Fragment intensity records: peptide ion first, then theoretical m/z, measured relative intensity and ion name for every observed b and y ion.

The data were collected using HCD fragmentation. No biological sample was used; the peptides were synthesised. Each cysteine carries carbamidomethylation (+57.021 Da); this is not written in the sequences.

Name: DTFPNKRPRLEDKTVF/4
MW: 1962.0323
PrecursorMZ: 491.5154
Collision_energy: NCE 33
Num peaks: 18
166.09 66 y1
217.08 21 b2
265.15 8 y2
430.22 1 b7++
463.61 4 y11+++
478.75 1 b8++
501.62 3 y12+++
533.29 2 b13+++
533.97 100 y13+++
552.81 1 y9++
566.97 2 b14+++
582.99 74 y14+++
599.99 2 b15+++
609.32 1 y5
616.68 10 y15+++
735.38 3 b12++
799.43 2 b13++
800.45 4 y13++

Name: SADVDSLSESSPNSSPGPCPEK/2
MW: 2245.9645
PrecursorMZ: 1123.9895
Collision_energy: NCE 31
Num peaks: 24
147.11 3 y1
159.08 8 b2
274.10 39 b3
373.17 8 b4
488.20 8 b5
575.23 9 b6
630.29 18 y5
687.31 10 y6
688.31 8 b7
775.35 6 b8
784.37 100 y7
871.40 16 y8
958.43 9 y9
1072.47 5 y10
1169.53 64 y11
1256.56 26 y12
1343.59 33 y13
1472.63 19 y14
1559.66 32 y15
1560.67 18 b16
1672.75 8 y16
1759.78 6 y17
1874.77 6 b19
1874.81 6 y18

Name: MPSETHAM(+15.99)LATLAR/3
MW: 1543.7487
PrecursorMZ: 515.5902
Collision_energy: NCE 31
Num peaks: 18
175.12 9 y1
229.10 3 b2
246.16 3 y2
359.24 4 y3
431.74 1 y8++
451.18 2 b8++
460.29 15 y4
500.27 16 y9++
531.32 22 y5
550.80 22 y10++
615.32 12 y11++
644.41 15 y6
658.84 64 y12++
707.36 100 y13++
791.44 12 y7
862.48 16 y8
999.54 6 y9
1100.59 3 y10

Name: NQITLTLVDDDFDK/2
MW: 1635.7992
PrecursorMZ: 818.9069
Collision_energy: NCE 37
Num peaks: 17
147.11 10 y1
243.11 100 b2
262.14 18 y2
356.19 24 b3
409.21 22 y3
457.24 5 b4
524.24 20 y4
570.32 1 b5
639.26 22 y5
671.37 1 b6
754.29 25 y6
853.36 17 y7
966.44 11 y8
1067.49 15 y9
1180.57 5 y10
1281.62 8 y11
1394.70 3 y12